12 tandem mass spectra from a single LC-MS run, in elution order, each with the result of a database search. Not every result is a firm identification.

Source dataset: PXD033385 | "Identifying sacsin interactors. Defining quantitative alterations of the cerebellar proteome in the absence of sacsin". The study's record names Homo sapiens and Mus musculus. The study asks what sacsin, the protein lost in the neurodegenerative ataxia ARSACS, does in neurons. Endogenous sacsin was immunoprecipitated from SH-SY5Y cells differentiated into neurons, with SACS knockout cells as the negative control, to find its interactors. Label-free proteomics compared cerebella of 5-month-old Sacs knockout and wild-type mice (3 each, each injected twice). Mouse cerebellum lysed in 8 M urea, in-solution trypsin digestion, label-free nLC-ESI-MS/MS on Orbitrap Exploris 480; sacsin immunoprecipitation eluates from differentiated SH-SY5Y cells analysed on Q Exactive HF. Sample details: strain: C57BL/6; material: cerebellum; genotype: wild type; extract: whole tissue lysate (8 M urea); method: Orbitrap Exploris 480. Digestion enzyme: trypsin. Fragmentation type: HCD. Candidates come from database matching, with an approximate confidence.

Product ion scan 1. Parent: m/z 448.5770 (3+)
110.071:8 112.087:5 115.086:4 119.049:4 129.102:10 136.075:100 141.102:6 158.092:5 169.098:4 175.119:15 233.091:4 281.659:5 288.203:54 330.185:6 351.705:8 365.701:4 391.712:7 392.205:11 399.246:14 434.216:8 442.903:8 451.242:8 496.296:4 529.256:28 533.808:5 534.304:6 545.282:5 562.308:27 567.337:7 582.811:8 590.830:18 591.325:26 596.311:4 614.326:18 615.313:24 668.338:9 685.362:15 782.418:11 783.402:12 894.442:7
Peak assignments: 112.087: R-NH3 immonium, 136.075: Y immonium, 141.102: int PA-CO, 158.092: y(1)-NH3, 169.098: int PA, 175.119: y(1), 281.659: b(4)++, 288.203: y(2), 330.185: b(5)++, 365.701: b(6)++, 391.712: y(7)++, 399.246: int NRK, 434.216: b(3), 442.903: prec-NH3+++, 496.296: int NRKP, 533.808: y(9)++, 545.282: b(4)-NH3, 562.308: b(4), 590.830: y(10)++, 596.311: y(5)-H2O, 614.326: y(5), 668.338: y(6)-NH3, 685.362: y(6), 782.418: y(7)
Best hit: YNRKPAET(-h2o)NLR 0.65 / YNRKPAE(-h2o)TNLR 0.25
The doubt is over which residue is modified.

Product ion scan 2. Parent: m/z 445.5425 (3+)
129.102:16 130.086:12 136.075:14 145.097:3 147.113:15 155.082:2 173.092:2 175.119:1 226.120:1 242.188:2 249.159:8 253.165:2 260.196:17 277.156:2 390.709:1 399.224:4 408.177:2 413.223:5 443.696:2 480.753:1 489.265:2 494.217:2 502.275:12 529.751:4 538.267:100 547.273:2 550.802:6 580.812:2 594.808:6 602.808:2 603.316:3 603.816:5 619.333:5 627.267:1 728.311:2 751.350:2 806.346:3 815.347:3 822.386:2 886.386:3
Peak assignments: 136.075: Y immonium, 175.119: y(1), 249.159: a(2), 277.156: b(2), 408.177: y(7)++, 443.696: y(8)++, 494.217: y(9)++, 627.267: y(5), 728.311: y(6), 751.350: y(7)-CH4SO, 815.347: y(7), 822.386: y(8)-CH4SO, 886.386: y(8)
Best hit: YLATASTM(ox)D(-h2o)HAR 0.50 / YLATAST(-h2o)M(ox)DHAR 0.15
The doubt is over which residue is modified.

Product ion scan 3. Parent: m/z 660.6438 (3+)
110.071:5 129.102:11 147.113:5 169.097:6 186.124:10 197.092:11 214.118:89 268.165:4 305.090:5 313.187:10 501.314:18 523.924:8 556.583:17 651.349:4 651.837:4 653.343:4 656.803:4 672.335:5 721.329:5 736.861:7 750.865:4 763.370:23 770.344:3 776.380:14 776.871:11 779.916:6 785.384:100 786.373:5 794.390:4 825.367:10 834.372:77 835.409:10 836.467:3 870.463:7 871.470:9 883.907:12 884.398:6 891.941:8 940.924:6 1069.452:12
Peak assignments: 129.102: y(1)-H2O, 147.113: y(1), 186.124: a(2), 197.092: b(2)-NH3, 214.118: b(2), 313.187: b(3), 501.314: y(4), 556.583: y(14)+++, 656.803: b(12)++, 672.335: y(12)-H3PO4++, 721.329: y(12)++, 736.861: y(13)-H3PO4++, 785.384: y(14)-H3PO4++, 825.367: y(14)-H2O++, 834.372: y(14)++, 883.907: y(15)++, 891.941: y(16)-H3PO4++, 940.924: y(16)++
Best hit: VNVPEESRNGETS(ph)PRTK 0.85 / VNVPEES(ph)RNGETSPRTK 0.05
The doubt is over which residue is modified.
Order not shown by the fragments: P4-E5, E6-T12, P14-T16

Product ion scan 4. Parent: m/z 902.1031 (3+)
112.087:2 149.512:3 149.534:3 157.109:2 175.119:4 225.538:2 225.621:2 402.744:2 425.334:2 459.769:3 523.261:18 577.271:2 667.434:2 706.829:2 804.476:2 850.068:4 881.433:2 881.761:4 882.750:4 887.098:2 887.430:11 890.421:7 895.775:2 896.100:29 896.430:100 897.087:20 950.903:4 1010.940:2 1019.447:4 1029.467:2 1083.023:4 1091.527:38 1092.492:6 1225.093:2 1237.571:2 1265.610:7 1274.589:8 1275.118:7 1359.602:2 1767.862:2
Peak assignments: 112.087: R-NH3 immonium, 157.109: y(1)-H2O, 175.119: y(1), 402.744: b(7)++, 459.769: b(9)++, 523.261: y(4), 577.271: y(10)++, 667.434: b(6), 706.829: y(13)++, 804.476: b(7), 850.068: y(25)+++, 881.433: y(7), 896.100: prec-H2O+++, 896.430: prec-NH3+++, 950.903: y(19)++, 1010.940: y(20)-NH3++, 1019.447: y(20)++, 1083.023: b(22)-NH3++, 1091.527: b(22)++, 1237.571: y(11)-NH3, 1265.610: b(25)++, 1274.589: y(25)++
Best hit: RVLGQLHGGPSSCSATGTNRSDQYGR 0.90
Protein: Protease 1 (P15636)
Location: 409-434
Order not shown by the fragments: V2-L6, P10-C13, S14-T16, G17-N19, R20-D22, Q23-G25

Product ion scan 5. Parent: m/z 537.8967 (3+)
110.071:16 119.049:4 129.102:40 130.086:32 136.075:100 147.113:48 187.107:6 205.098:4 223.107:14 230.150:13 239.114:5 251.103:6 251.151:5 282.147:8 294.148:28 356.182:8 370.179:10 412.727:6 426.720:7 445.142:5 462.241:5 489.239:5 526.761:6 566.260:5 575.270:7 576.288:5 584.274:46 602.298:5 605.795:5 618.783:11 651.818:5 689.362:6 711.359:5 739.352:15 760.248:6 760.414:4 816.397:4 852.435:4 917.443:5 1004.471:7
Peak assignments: 110.071: H immonium, 129.102: y(1)-H2O, 130.086: y(1)-NH3, 136.075: Y immonium, 147.113: y(1), 223.107: a(2), 230.150: y(2)-CH4SO, 239.114: int TH, 251.103: b(2), 251.151: int HL, 294.148: y(2), 370.179: b(6)++, 426.720: b(7)++, 445.142: y(3), 462.241: b(8)++, 526.761: b(9)++, 575.270: b(10)-H2O++, 584.274: b(10)++, 602.298: b(5), 711.359: a(6), 739.352: b(6), 760.248: y(6), 852.435: b(7)
Best hit: YSTHLHLAEDC(triox)M(ox)K 0.90
Protein: Syntaxin-binding protein 1 (STXBP1, P61764)
Location: 344-356
Order not shown by the fragments: Y1-S2, T3-L5

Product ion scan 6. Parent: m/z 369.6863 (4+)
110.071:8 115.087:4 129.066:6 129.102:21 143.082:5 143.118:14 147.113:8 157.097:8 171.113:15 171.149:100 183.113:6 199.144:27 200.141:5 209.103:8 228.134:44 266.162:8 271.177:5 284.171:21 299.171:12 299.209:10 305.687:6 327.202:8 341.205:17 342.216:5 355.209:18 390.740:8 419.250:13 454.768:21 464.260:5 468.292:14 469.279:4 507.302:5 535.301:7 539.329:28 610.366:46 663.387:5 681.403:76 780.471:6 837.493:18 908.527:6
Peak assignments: 110.071: H immonium, 129.102: y(1)-H2O, 147.113: y(1), 266.162: y(2)-H2O, 284.171: y(2), 355.209: y(3), 468.292: y(4), 539.329: y(5)
Best hit: SGGAAQDYWALAHK isolated at M+1 0.90
Protein: IQ motif and SEC7 domain-containing protein 1 (Iqsec1, Q8R0S2)
Location: 334-347
Order not shown by the fragments: S1-W9

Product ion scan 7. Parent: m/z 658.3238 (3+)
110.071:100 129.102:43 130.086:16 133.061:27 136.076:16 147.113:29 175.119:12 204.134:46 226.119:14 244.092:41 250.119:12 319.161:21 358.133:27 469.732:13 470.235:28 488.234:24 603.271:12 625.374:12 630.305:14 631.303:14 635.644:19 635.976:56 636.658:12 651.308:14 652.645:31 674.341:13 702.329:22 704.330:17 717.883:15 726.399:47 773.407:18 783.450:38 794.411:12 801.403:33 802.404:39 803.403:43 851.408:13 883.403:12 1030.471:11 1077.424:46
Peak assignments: 129.102: y(1)-H2O, 130.086: y(1)-NH3, 136.076: Y immonium, 147.113: y(1), 244.092: b(2), 319.161: y(3), 674.341: y(6)
Best hit: NELESYAYSLKNQIGDK isolated at M+1 0.25 / AGSRYEDSN(-nh3)NLGTSHLLR 0.20 / AGSRYEDSNN(-nh3)LGTSHLLR 0.20

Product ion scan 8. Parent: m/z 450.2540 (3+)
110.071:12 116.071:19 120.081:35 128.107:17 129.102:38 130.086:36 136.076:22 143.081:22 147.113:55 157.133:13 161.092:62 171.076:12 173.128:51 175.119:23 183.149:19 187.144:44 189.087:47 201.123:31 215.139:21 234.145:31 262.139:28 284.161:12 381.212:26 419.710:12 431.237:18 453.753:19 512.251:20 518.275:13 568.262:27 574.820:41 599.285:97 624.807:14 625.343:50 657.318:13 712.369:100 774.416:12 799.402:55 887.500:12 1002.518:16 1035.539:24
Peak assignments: 129.102: y(1)-H2O, 130.086: y(1)-NH3, 136.076: Y immonium, 147.113: y(1), 173.128: a(2), 201.123: b(2), 262.139: y(2), 453.753: y(7)++, 518.275: y(8)++, 574.820: y(9)++, 625.343: y(10)++, 1035.539: y(8)
Best hit: VTLEYRP(ox)VIDK 0.70

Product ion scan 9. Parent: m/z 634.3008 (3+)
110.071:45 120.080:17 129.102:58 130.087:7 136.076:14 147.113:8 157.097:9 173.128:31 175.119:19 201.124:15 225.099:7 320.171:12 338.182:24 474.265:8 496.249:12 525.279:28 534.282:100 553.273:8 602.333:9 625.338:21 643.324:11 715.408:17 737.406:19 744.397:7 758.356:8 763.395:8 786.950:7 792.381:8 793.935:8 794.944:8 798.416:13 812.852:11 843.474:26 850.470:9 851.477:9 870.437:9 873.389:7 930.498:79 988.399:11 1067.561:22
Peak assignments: 120.080: F immonium, 136.076: Y immonium, 175.119: y(1), 496.249: y(4), 643.324: y(5), 758.356: y(6), 798.416: b(7), 873.389: y(7), 988.399: y(8)
Best hit: LAARQEELDDDFSYAR isolated at M+2 0.90
Protein: Gamma-tubulin complex component 6 (Tubgcp6, G5E8P0)
Location: 720-735
Order not shown by the fragments: L1-E7, S13-A15

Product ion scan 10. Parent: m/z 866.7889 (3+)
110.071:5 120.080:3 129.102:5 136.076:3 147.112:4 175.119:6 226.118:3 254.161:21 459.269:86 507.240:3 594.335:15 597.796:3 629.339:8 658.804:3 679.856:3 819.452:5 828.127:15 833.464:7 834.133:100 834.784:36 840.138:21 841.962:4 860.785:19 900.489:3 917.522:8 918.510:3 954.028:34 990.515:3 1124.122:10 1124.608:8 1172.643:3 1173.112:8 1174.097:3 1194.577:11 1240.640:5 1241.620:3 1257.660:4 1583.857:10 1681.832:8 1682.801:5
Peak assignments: 120.080: F immonium, 175.119: y(1), 226.118: int PQ, 254.161: b(2), 459.269: y(8)++, 594.335: b(6)-H3PO4, 629.339: y(11)++, 679.856: y(12)++, 819.452: b(8)-H3PO4, 834.133: prec-H3PO4+++, 860.785: prec-H2O+++, 900.489: y(8)-NH3, 917.522: y(8), 954.028: y(17)++, 1124.122: y(21)-H3PO4++, 1172.643: y(22)-H3PO4++, 1173.112: y(21)++, 1240.640: b(11), 1257.660: y(11), 1583.857: b(15)-H3PO4, 1681.832: b(15)
Best hit: RPGTLS(ph)PQPLLTPQDPAALSFRR 0.80 / RPGT(ph)LSPQPLLTPQDPAALSFRR 0.05
The doubt is over which residue is modified.
Protein: Purkinje cell protein 2 (Pcp2, P12660)
Location: 87-109

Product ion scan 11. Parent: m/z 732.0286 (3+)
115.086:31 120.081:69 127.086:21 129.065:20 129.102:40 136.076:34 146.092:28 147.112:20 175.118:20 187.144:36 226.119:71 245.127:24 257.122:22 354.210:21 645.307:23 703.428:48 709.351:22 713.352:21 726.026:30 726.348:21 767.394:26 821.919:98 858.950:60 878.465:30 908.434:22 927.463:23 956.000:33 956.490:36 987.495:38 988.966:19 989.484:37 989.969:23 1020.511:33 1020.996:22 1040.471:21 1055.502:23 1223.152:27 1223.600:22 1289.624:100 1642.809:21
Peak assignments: 120.081: F immonium, 127.086: a(2), 175.118: y(1), 726.026: prec-H2O+++, 726.348: prec-NH3+++, 858.950: y(15)++, 927.463: y(16)++, 956.000: y(17)++, 1020.511: y(18)++, 1289.624: y(11)
Best hit: GPEGHALSRPEELEAEAVFR 0.65

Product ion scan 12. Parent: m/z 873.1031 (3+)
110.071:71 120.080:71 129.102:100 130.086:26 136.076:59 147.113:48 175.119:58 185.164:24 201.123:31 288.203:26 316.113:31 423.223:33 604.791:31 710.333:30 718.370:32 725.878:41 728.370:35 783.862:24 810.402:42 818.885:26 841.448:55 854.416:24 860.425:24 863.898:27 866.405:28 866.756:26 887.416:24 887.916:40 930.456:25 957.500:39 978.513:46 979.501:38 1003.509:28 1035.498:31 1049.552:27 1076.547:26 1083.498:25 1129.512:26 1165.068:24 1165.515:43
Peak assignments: 110.071: H immonium, 120.080: F immonium, 136.076: Y immonium, 175.119: y(1), 316.113: b(3), 728.370: y(5), 818.885: b(14)++, 841.448: y(6), 866.405: prec-NH3+++, 887.416: b(15)++, 887.916: b(15)++ M+1, 978.513: y(7), 1049.552: y(8), 1076.547: y(17)++, 1165.515: b(9)
Best hit: ADEFFFDRHPGVFAHILNYYR isolated at M+3 0.90
Order not shown by the fragments: A1-E3, F5-H9, P10-F13, L17-Y20